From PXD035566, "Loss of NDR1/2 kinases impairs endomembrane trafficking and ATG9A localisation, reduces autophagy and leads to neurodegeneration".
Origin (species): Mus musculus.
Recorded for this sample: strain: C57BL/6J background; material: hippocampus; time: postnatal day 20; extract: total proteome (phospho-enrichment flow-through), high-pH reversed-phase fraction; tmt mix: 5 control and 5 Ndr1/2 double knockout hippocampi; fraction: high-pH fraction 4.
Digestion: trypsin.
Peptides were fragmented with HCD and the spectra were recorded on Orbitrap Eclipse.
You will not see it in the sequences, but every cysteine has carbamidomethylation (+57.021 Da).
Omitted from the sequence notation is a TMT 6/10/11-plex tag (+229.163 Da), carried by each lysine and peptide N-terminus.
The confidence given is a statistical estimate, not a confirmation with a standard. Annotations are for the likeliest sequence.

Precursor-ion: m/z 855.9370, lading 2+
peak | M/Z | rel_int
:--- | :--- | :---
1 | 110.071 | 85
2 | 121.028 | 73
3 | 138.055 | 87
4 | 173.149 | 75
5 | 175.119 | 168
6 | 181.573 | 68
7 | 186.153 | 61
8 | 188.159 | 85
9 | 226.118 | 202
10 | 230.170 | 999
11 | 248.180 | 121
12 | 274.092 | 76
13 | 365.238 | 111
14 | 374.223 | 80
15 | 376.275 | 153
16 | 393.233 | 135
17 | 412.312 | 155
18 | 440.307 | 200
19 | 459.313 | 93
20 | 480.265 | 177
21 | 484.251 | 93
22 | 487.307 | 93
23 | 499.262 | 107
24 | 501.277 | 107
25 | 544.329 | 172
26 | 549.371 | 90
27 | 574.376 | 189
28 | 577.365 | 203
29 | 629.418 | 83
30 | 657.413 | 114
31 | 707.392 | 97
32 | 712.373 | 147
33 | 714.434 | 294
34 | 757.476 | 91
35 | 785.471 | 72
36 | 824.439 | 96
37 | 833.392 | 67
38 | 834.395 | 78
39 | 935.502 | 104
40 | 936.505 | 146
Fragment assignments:
230.170 → whole tag
480.265 → b(2)
175.119 → y(1)
712.373 → y(6)-64
393.233 → b(1)
365.238 → a(1)
501.277 → y(4)
935.502 → b(6)
707.392 → b(4)
484.251 → y(4)-17
Call: YSINIDQM[Oxidation]PQTR (99%)
PTMs: oxidation on M8
Calculated monoisotopic mass: 1709.8610 Da
Mass error: -0.9 ppm
Bonds covered: 6 of 11
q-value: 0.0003
Protein match: Adhesion G protein-coupled receptor B1 (Adgrb1, Q3UHD1)
Position in protein: 1363-1374